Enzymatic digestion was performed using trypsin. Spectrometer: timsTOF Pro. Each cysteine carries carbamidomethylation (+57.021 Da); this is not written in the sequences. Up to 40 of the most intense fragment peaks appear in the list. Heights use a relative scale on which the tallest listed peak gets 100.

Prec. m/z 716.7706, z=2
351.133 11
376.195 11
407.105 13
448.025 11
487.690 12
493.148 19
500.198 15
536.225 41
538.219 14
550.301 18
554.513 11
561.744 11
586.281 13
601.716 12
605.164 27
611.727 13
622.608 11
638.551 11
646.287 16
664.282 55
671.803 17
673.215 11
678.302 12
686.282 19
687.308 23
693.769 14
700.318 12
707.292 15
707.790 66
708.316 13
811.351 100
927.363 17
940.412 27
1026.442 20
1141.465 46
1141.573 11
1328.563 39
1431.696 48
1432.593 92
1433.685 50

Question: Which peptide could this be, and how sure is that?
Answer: CMDSQFQCSNR, probability 0.99

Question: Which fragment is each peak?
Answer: 376.195 = y3, 407.105 = b3, 536.225 = y4, 605.164 = b5-NH3, 664.282 = y5, 811.351 = y6, 1026.442 = y8, 1141.465 = y9